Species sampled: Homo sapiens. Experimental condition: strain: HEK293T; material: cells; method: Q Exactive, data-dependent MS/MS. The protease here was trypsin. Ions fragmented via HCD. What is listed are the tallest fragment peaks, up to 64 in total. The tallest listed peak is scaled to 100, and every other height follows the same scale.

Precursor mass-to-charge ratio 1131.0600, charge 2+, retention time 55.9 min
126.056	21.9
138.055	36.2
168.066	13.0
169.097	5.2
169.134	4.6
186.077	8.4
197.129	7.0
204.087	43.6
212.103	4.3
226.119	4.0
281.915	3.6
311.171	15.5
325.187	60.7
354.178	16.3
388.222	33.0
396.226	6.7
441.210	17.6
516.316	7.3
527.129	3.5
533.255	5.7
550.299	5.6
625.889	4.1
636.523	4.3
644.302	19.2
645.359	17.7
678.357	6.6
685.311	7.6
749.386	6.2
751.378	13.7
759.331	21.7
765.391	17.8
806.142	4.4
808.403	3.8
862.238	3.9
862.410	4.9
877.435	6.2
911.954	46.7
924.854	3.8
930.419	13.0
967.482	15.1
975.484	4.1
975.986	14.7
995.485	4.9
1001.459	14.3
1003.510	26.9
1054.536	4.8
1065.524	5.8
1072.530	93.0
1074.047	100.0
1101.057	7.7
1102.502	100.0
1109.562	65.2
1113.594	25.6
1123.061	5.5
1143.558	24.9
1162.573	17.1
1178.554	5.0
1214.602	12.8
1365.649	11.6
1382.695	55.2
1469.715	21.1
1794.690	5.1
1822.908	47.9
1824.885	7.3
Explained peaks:
388.222: y4
516.316: y5 +K
645.359: y6 +E
975.484: y10
1072.530: y11 +P
1143.558: y12 +A
1214.602: y13 +A
1382.695: y15 +PA
1469.715: y16 +S
1822.908: y19 +PQQ
911.954: y19 2+
975.986: y20 2+ +Q
1074.047: y22 2+ +PV
212.103: b2 +[Carbamyl]-AP
311.171: b3 +V
1054.536: y11-H2O
967.482: y20-NH3 2+
1065.524: y22-NH3 2+
862.410: b8-NH3
169.097: internal PA
169.134: internal PV-CO
197.129: internal PV
226.119: internal QP
325.187: internal PVQ
354.178: internal QPQ
441.210: internal PQQS
550.299: internal PVQPQ
678.357: internal PVQPQQ
Assignment: [Carbamyl]-APVQPQQSPAAAPGGTDEKPSGK
Match confidence: near certain, 99%
Lower-ranked matches: none
Mods: carbamylation on the N-terminus | Precursor error: -1.3 ppm | Matched intensity: 54% | Species: Homo sapiens